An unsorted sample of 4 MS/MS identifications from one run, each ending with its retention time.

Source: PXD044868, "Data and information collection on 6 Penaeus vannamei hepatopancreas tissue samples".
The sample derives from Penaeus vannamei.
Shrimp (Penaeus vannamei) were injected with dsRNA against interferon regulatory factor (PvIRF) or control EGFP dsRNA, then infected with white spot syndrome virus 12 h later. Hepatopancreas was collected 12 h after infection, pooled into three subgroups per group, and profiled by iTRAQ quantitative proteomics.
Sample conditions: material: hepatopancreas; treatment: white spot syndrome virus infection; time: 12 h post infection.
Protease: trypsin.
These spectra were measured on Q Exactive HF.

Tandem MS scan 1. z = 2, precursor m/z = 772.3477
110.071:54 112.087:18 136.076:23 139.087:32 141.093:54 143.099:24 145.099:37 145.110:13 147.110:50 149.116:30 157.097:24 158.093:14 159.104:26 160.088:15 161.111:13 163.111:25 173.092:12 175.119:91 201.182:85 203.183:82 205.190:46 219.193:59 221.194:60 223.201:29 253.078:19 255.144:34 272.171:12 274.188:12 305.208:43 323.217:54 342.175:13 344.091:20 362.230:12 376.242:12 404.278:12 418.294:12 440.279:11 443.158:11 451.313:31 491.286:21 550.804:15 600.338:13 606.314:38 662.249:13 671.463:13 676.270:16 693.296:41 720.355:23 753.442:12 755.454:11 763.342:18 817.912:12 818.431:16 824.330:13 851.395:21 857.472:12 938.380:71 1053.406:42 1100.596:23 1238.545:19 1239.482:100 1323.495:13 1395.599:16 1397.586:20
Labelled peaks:
- y1, 175.119
- y6, 693.296
- y7, 824.330
- y8, 938.380
- y9, 1053.406
- b1, 491.286
- b2, 606.314
- b3, 720.355
- b4, 851.395
- y1-NH3, 158.093
- y6-NH3, 676.270
- parent-H2O 2+, 763.342
- immonium R-NH3, 112.087
- tag ion, 305.208
Best match: [iTRAQ8plex]-WN[Deamidated]NMPC[Carbamidomethyl]SSSR
Reliability: very high, 99%
Next best: nothing close
tR = 31.3 min

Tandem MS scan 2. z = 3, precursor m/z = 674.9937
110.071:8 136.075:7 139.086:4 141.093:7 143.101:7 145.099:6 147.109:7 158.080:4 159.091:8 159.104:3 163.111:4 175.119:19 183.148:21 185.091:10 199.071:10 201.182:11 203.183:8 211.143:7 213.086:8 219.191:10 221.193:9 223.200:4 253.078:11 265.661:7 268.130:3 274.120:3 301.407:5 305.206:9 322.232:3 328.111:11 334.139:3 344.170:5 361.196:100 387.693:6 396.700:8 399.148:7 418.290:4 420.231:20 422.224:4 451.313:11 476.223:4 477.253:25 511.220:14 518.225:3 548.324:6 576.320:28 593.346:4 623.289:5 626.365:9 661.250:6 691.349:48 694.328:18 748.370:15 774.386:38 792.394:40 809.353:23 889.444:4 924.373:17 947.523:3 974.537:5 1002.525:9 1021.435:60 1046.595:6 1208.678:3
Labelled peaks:
- y1, 175.119
- y2, 361.196
- y3, 476.223
- y4, 623.289
- y5, 694.328
- y6, 809.353
- y7, 924.373
- y8, 1021.435
- y8 2+, 511.220
- b1, 420.231
- b2, 477.253
- b3, 576.320
- b4, 691.349
- b5, 792.394
- b6, 889.444
- b7, 1002.525
- y2-NH3, 344.170
- b5-H2O, 774.386
- a3, 548.324
- a7, 974.537
- int PL-CO, 183.148
- int PD-CO, 185.091
- int PL, 211.143
- int PD, 213.086
- int PDD, 328.111
- int DAF, 334.139
- int PDDA, 399.148
- immonium W, 159.091
Best match: [iTRAQ8plex]-DGVDTPLPDDAFDWR
Reliability: very high, 99%
Next best: nothing close
tR = 50.3 min

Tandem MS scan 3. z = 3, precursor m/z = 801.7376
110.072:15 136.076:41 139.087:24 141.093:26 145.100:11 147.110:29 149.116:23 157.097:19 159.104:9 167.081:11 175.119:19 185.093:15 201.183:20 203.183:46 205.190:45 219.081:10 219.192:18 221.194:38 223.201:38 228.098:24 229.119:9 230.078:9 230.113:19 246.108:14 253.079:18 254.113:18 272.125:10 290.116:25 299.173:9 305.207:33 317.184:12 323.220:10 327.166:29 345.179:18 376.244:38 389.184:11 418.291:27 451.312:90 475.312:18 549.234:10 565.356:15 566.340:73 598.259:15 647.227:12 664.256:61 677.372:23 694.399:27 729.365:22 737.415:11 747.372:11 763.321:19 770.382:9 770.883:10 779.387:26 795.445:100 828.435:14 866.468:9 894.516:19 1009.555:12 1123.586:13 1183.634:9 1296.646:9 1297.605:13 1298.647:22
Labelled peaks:
- y1, 451.312
- y2, 566.340
- y3, 694.399
- y4, 795.445
- y5, 894.516
- y6, 1009.555
- y7, 1123.586
- y11 2+, 779.387
- b3, 246.108
- b4, 345.179
- b8, 747.372
- y3-NH3, 677.372
- y11-H2O 2+, 770.382
- y11-NH3 2+, 770.883
- b3-H2O, 228.098
- b4-H2O, 327.166
- b8-H2O, 729.365
- b9-H2O, 828.435
- a4, 317.184
- int PSS-H2O, 254.113
- int PSS, 272.125
- int SMA, 290.116
- int SMAV, 389.184
- int PSSYND, 664.256
- immonium Y, 136.076
Best match: TGSVISMAVPSSYNDVTQDK[iTRAQ8plex]
Reliability: very high, 99%
Next best: nothing close
tR = 42.3 min

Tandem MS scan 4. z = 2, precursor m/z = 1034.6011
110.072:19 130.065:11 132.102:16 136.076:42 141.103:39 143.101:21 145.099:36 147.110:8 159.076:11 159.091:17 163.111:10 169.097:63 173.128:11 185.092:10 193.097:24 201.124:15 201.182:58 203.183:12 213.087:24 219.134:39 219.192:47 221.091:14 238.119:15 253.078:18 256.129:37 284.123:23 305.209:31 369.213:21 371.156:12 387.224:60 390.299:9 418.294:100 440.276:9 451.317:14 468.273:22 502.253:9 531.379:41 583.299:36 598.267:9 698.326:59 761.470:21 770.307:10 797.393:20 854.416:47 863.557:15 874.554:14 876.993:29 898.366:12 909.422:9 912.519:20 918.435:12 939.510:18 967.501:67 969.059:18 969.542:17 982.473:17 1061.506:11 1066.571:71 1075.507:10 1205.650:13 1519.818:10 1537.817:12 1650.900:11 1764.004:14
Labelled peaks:
- y1, 132.102
- y5, 863.557
- y11, 1537.817
- y12, 1650.900
- b1, 418.294
- b2, 531.379
- b4, 761.470
- b5, 874.554
- b8, 1205.650
- b10 2+, 876.993
- b11 2+, 912.519
- b12 2+, 969.059
- y11-H2O, 1519.818
- a1, 390.299
- tag ion, 305.209
Best match: [iTRAQ8plex]-LITELSEDK[iTRAQ8plex]DAIL
Reliability: very high, 99%
Next best: nothing close
tR = 55.1 min